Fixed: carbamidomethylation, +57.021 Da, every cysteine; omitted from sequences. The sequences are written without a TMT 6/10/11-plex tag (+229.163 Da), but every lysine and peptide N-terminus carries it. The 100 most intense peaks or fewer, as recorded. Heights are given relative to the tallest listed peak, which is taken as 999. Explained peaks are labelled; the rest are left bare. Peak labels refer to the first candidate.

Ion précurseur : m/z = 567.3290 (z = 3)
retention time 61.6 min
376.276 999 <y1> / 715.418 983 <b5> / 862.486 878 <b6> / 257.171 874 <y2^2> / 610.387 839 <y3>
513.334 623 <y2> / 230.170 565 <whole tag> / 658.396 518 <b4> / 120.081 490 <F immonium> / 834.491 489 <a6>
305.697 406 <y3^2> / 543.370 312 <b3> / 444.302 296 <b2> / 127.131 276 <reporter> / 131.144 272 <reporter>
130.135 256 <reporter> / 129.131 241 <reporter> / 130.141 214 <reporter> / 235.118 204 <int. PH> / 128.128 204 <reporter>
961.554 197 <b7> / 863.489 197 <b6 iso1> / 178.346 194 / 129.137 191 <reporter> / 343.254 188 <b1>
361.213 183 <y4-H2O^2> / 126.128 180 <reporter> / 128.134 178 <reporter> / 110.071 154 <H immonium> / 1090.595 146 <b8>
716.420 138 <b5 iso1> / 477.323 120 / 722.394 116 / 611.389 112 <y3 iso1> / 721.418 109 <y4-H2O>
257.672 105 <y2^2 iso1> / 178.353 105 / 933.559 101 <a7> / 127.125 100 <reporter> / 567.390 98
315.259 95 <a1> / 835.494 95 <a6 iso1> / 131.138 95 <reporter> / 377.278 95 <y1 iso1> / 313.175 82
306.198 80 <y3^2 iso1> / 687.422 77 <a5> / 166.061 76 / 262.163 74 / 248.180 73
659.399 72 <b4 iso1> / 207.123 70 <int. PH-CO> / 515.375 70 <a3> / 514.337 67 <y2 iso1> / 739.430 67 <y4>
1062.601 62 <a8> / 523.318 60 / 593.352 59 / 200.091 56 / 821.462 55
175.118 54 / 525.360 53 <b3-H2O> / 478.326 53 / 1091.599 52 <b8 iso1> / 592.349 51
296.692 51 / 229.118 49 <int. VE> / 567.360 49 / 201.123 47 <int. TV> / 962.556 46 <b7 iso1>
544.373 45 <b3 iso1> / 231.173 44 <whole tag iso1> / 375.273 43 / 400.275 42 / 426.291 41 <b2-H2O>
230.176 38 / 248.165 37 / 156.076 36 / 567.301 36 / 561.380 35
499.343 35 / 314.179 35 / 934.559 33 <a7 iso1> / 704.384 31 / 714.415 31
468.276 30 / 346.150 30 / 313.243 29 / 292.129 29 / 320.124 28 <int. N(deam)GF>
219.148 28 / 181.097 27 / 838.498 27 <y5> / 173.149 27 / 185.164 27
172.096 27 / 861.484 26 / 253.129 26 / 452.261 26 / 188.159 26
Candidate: LTVN(deam)GFVEPHK
P(correct): 99%
Also possible: none
PTMs: deamidation on N4
Monoisotopic mass: 1698.9711 Da
Explained intensity: 86%
Backbone bonds with an ion: 10 of 10
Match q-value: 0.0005

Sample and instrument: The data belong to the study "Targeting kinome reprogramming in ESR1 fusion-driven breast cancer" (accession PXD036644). Species listed for the study: Homo sapiens and Mus musculus. Sample details: material: patient-derived xenograft tumor; clinical group: ER-positive breast cancer; fraction: 04. The proteins were cleaved with trypsin. Spectra from LTQ Orbitrap, fragmentation method HCD.